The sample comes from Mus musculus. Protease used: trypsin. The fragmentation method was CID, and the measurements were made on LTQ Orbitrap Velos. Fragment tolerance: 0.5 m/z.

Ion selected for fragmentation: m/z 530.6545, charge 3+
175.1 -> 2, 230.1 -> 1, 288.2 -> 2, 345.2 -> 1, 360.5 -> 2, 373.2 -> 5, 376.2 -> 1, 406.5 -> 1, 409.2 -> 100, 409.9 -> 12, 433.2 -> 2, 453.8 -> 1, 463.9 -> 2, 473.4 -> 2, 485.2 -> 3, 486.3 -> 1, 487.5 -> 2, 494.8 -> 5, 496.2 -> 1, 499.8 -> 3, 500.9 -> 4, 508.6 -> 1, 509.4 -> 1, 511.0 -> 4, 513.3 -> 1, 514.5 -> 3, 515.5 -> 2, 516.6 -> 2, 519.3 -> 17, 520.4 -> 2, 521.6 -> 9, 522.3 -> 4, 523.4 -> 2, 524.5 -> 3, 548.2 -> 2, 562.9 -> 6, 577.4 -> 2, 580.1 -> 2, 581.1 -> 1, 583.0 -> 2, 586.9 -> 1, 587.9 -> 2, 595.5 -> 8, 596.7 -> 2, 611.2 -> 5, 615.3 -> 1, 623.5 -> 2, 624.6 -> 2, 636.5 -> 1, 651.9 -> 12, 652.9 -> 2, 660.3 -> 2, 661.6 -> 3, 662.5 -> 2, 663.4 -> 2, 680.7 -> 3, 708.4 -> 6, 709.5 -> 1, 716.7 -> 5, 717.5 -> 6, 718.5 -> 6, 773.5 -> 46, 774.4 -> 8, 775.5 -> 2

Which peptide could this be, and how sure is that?
(tmt)-DK(tmt)DPGAFLIR
Match confidence: near certain, 99%
Not ruled out: -

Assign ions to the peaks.
b3++ 409.2 | b6++ 521.6 | b7++ 595.5 | y9++ 623.5 | b8++ 651.9 | b9++ 708.4 | y7 773.5 | y7 iso1 774.4

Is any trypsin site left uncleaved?
Uncut after K2; total 1.

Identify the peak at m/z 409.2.
At m/z 409.2 the ion is b3++, which denotes the first 3 residues (DKD), charge 2+.

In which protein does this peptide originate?
Tensin-2 (Tns2, Q8CGB6), residues 1147 to 1156.

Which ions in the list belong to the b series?
b3, b6, b7, b8 and b9.